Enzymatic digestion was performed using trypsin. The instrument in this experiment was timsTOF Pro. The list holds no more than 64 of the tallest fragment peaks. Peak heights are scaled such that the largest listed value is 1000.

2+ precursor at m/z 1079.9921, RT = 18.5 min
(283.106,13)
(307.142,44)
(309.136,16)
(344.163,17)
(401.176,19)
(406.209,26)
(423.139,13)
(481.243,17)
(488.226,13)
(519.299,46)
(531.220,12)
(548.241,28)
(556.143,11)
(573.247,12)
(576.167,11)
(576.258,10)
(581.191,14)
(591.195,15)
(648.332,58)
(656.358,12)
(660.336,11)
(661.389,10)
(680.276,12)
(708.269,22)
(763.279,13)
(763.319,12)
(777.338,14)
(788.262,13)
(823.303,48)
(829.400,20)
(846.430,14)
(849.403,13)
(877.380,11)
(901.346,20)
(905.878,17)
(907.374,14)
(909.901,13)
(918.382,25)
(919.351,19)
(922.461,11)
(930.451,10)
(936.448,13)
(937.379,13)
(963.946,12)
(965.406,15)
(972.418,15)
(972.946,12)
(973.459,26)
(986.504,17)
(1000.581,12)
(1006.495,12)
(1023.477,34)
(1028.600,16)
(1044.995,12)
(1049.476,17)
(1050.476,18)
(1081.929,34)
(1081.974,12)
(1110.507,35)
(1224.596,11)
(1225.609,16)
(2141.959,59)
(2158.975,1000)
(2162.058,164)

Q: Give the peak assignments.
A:
m/z 307.14: y2
m/z 406.21: y3
m/z 519.30: y4
m/z 648.33: y5
m/z 849.40: y7
m/z 936.45: y8
m/z 1023.48: y9
m/z 1110.51: y10
m/z 401.18: b4
m/z 548.24: b5
m/z 708.27: b6
m/z 823.30: b7
m/z 1049.48: b9
m/z 660.34: y12-NH3^2
m/z 963.95: y17-NH3^2
m/z 531.22: b5-NH3
m/z 918.38: b8-H2O
m/z 919.35: b8-NH3
m/z 680.28: a6
m/z 2158.98: p
m/z 1050.48: b9 13C

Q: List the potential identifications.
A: TNQGFC[Carbamidomethyl]DIISSSSNELVC[Carbamidomethyl]K
Reliability: 99%

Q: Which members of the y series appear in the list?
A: y2, y3, y4, y5, y7, y8, y9 and y10.